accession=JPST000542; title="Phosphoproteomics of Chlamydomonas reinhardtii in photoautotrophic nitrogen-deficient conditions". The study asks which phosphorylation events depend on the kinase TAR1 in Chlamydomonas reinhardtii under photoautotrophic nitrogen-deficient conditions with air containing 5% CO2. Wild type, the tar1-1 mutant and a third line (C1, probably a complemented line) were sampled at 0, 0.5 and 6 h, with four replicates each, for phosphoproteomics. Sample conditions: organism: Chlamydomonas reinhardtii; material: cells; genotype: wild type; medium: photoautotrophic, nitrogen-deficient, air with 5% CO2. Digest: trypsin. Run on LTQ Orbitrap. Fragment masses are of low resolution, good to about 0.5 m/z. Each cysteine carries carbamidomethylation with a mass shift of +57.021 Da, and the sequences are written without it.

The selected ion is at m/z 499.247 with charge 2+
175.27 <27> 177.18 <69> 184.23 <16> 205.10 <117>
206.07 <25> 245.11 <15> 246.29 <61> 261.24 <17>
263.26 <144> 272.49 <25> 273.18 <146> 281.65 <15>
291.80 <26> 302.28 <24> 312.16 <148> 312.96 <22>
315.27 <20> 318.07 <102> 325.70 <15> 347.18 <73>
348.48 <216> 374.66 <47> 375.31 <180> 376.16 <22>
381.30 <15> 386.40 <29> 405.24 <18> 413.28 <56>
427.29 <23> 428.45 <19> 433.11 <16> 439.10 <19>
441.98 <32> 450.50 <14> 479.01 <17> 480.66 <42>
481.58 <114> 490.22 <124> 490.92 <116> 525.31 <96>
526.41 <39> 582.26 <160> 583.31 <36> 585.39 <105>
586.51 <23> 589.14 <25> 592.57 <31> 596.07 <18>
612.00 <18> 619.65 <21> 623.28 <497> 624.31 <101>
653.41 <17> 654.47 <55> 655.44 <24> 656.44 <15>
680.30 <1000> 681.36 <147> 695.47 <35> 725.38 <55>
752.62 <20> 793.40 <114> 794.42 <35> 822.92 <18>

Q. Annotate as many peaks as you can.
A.
175.27 → y1
246.29 → y2
413.28 → y3
623.28 → y5
312.16 → y5^2
680.30 → y6
793.40 → y7
205.10 → b2
318.07 → b3
375.31 → b4
585.39 → b6
315.27 → y3-98
525.31 → y5-98
263.26 → y5-98^2
582.26 → y6-98
291.80 → y6-98^2
695.47 → y7-98
348.48 → y7-98^2
654.47 → b7-98
725.38 → b8-98
177.18 → a2
347.18 → a4
490.22 → precursor-18^2
376.16 → b4 M+1
583.31 → y6-98 M+1
586.51 → b6 M+1
624.31 → y5 M+1
655.44 → b7-98 M+1
681.36 → y6 M+1
794.42 → y7 M+1

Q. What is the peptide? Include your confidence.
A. GFLGPLS[+79.9663]AR (confident)

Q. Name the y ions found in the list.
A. y1, y2, y3, y5, y6 and y7.